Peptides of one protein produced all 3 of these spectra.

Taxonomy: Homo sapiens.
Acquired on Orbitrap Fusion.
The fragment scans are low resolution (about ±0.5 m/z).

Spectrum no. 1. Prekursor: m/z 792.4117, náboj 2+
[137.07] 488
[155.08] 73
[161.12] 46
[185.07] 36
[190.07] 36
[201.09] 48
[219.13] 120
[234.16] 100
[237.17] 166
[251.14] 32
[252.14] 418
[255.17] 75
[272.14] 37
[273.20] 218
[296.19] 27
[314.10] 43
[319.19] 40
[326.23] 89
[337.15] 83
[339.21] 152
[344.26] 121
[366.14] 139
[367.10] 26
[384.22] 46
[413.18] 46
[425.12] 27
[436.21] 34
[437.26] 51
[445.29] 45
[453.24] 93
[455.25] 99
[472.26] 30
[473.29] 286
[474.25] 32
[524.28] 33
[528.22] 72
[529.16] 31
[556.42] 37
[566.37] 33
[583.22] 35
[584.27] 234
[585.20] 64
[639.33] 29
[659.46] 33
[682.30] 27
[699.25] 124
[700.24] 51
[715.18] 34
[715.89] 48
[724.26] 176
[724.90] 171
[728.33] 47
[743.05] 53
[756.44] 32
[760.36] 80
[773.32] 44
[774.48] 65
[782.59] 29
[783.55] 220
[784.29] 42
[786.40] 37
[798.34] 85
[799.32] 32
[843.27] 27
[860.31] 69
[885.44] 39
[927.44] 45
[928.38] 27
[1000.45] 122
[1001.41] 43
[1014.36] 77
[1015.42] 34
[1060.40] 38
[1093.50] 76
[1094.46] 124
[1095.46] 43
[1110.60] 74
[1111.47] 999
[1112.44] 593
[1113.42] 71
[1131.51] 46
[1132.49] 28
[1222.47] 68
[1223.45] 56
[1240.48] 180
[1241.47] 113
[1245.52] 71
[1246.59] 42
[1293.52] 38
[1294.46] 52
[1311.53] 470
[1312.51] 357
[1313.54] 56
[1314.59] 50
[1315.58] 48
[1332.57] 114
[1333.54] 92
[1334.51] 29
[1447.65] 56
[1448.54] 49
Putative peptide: K(+8)K(+8)AEPSEVDMNSPK(+8)
Confidence: confident, 99%
Competing matches: nothing close
Assigned peaks: y1-H2O at 137.07 | y1 at 155.08 | y2-H2O at 234.16 | y2 at 252.14 | b2-H2O at 255.17 | b2 at 273.20 | b3-H2O at 326.23 | y3 at 339.21 | b3 at 344.26 | y4-NH3 at 436.21 | a4 at 445.29 | y4 at 453.24 | b4-H2O at 455.25 | b4 at 473.29 | b4 M+1 at 474.25 | y5 at 584.27 | y5 M+1 at 585.20 | b6-H2O at 639.33 | y6-NH3 at 682.30 | y6 at 699.25 | y6 M+1 at 700.24 | y13^2 at 724.26 | precursor-H2O^2 at 783.55 | b7 at 786.40 | y7 at 798.34 | y7 M+1 at 799.32 | b8 at 885.44 | y8 at 927.44 | y8 M+1 at 928.38 | b9 at 1000.45 | b9 M+1 at 1001.41 | y9 at 1014.36 | y9 M+1 at 1015.42 | y10-H2O at 1093.50 | y10-NH3 at 1094.46 | y10-NH3 M+1 at 1095.46 | y10 at 1111.47 | y10 M+1 at 1112.44 | b10 at 1131.51 | b10 M+1 at 1132.49 | y11-H2O at 1222.47 | y11 at 1240.48 | y11 M+1 at 1241.47 | b11 at 1245.52 | b11 M+1 at 1246.59 | y12-H2O at 1293.52 | y12 at 1311.53 | y12 M+1 at 1312.51 | b12 at 1332.57 | b12 M+1 at 1333.54 | y13 at 1447.65 | y13 M+1 at 1448.54

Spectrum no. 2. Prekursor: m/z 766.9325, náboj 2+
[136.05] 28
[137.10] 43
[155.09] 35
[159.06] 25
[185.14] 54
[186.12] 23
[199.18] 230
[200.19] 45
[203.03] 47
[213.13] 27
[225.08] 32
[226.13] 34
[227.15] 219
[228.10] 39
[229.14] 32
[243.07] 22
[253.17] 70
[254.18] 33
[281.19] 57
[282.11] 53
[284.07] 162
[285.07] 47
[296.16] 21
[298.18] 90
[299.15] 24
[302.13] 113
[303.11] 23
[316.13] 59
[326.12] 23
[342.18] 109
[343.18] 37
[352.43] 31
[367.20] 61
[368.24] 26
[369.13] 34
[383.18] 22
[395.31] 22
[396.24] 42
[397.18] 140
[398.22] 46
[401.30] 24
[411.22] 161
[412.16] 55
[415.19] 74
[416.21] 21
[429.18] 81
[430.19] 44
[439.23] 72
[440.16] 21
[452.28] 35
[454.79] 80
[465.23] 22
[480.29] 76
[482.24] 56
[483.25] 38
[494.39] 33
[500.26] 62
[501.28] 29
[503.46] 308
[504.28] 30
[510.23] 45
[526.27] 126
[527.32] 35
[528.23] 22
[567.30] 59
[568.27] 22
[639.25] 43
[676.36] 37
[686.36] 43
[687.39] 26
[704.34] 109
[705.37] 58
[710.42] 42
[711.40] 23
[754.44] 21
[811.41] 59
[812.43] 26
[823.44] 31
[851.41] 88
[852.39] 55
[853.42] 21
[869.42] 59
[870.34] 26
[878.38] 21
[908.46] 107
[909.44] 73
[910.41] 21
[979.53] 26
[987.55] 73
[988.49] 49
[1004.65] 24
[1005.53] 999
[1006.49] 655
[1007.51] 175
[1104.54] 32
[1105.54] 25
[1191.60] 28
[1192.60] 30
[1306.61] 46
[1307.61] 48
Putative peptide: LLDSVPPTAISHFK(+8)
Confidence: confident, 99%
Competing matches: nothing close
Assigned peaks: y1-H2O at 137.10 | y1 at 155.09 | a2 at 199.18 | b2 at 227.15 | y2-H2O at 284.07 | y2 at 302.13 | b3 at 342.18 | y7-H2O^2 at 397.18 | a4 at 401.30 | b4-H2O at 411.22 | b4-H2O M+1 at 412.16 | b4 at 429.18 | y3 at 439.23 | y3 M+1 at 440.16 | y8^2 at 454.79 | a5 at 500.26 | y9^2 at 503.46 | b5-H2O at 510.23 | y4 at 526.27 | y4 M+1 at 527.32 | y5 at 639.25 | b7-H2O at 704.34 | b7-H2O M+1 at 705.37 | y6 at 710.42 | y6 M+1 at 711.40 | y7 at 811.41 | y7 M+1 at 812.43 | b8 at 823.44 | y8 at 908.46 | y8 M+1 at 909.44 | a10 at 979.53 | y9-H2O at 987.55 | y9 at 1005.53 | y9 M+1 at 1006.49 | y10 at 1104.54 | y10 M+1 at 1105.54 | y11 at 1191.60 | y12 at 1306.61

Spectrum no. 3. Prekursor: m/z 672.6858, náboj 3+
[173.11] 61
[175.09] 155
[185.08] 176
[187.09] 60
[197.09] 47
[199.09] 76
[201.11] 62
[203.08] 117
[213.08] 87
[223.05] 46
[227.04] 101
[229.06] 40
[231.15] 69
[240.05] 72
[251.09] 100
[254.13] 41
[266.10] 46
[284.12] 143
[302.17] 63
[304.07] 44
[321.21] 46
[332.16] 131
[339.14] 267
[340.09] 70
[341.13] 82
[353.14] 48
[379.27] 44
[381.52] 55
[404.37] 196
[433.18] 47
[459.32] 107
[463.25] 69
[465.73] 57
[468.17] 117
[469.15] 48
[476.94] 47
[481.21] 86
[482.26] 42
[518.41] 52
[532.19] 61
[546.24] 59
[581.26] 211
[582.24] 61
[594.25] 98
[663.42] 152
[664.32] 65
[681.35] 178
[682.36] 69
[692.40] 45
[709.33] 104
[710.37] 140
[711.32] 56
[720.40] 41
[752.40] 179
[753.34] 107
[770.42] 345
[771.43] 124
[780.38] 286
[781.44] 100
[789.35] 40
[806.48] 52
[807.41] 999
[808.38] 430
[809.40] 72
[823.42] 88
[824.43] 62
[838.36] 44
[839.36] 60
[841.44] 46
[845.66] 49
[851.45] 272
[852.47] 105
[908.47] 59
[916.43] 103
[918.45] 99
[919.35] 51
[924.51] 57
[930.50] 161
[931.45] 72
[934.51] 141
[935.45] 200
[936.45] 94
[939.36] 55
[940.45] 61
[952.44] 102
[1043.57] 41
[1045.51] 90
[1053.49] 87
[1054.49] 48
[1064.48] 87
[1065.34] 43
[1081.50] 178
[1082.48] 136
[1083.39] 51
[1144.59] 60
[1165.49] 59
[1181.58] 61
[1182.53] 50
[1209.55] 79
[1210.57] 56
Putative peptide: R(+10)WQLSVATEQPELEGPR(+10)
Confidence: confident, 99%
Competing matches: nothing close
Assigned peaks: y1 at 185.08 | y3 at 339.14 | b5^2 at 341.13 | b2 at 353.14 | y7^2 at 404.37 | y8-H2O^2 at 459.32 | b3-H2O at 463.25 | y4 at 468.17 | y4 M+1 at 469.15 | b3 at 481.21 | y5 at 581.26 | y5 M+1 at 582.24 | b4 at 594.25 | b5 at 681.35 | b5 M+1 at 682.36 | y6-H2O at 692.40 | b12-H2O^2 at 709.33 | y6 at 710.37 | y6 M+1 at 711.32 | a6 at 752.40 | b6 at 780.38 | b6 M+1 at 781.44 | y7-H2O at 789.35 | y7 at 807.41 | y7 M+1 at 808.38 | a7 or y15-H2O^2 at 823.42 | b14^2 at 839.36 | b7 at 851.45 | b7 M+1 at 852.47 | b16^2 or y16-H2O^2 at 916.43 | y8-NH3 at 918.45 | y8-NH3 M+1 at 919.35 | b8-H2O at 934.51 | y8 at 935.45 | y8 M+1 at 936.45 | b8 at 952.44 | y9 at 1064.48 | y9 M+1 at 1065.34 | b9 at 1081.50 | b9 M+1 at 1082.48 | y10 at 1165.49 | b10 at 1209.55 | b10 M+1 at 1210.57

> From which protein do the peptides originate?
Nucleolar RNA helicase 2 (DDX21, Q9NR30).

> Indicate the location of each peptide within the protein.
KKAEPSEVDMNSPK (60-73), LLDSVPPTAISHFK (582-595), RWQLSVATEQPELEGPR (702-718).

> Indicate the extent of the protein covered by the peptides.
6% coverage, from 45 of 783 residues.